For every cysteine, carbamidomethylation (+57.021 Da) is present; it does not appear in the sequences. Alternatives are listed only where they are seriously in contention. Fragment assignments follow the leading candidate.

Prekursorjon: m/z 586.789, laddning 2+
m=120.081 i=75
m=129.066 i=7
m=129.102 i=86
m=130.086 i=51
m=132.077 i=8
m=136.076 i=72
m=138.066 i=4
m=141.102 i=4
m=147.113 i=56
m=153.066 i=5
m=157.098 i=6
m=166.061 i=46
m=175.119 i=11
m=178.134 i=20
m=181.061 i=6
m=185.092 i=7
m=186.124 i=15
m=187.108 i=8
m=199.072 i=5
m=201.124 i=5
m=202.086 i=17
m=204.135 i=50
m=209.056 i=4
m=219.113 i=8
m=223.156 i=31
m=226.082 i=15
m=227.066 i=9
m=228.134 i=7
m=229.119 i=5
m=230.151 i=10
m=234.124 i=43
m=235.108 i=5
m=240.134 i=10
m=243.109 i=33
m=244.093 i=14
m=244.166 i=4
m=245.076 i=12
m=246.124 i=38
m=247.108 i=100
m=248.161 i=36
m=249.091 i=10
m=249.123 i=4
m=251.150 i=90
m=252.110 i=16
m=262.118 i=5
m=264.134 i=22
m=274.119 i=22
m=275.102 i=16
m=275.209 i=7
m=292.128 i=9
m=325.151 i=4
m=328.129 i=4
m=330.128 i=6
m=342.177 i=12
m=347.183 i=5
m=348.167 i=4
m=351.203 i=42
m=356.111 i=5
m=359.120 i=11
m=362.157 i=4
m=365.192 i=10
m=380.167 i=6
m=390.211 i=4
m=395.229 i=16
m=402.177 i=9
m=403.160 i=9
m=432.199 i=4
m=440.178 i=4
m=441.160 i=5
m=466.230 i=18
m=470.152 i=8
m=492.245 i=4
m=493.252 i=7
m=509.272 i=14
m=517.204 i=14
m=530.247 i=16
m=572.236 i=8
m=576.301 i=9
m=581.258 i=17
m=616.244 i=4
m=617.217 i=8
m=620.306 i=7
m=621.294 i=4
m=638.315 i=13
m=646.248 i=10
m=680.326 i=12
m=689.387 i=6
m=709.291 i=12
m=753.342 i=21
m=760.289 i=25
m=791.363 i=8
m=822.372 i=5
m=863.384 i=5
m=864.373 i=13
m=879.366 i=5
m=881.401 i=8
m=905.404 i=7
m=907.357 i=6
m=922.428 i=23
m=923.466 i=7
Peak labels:
| m/z | ion |
|---|---|
| 251.150 | b2 |
| 129.102 | y1-H2O |
| 120.081 | Imm-F |
| 147.113 | y1 |
| 130.086 | y1-NH3 |
| 204.135 | y2 |
| 351.203 | y3 |
| 223.156 | a2 |
| 922.428 | y8 |
| 466.230 | y4 |
| 581.258 | y5 |
| 530.247 | y9²⁺ |
| 186.124 | y2-H2O |
| 680.326 | y6 |
| 342.177 | internal-NQV |
| 365.192 | b3 |
| 791.363 | y7-NH3 |
| 187.108 | y2-NH3 |
| 493.252 | b4 |
| 905.404 | y8-NH3 |
| 330.128 | internal-VDD |
| 380.167 | internal-HNQ |
| 822.372 | b7 |
| 347.183 | b3-H2O |
| 348.167 | b3-NH3 |
Interpretation: LHNQVDDFGK
Confidence: 99%
Chemical formula: C51H77N15O17
Monoisotopic mass: 1171.5622 Da
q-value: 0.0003
Organism: Treponema denticola
Order not shown by the fragments: none
Another precursor seems to contribute: QYQDENFTK, 2+, precursor 586.76. Ions: y2 248.161, b2 292.128, y3 395.229, y4 509.272, y5 638.315, y6 753.342, y7 881.401

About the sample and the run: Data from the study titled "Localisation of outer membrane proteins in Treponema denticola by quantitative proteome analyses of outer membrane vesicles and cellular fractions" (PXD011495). Organism of origin: Treponema denticola ATCC 35405. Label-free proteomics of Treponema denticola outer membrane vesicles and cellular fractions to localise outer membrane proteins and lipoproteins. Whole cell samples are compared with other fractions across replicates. Experimental condition: strain: ATCC 35405. Digestion of the proteins employed trypsin. Instrument: Q Exactive, HCD.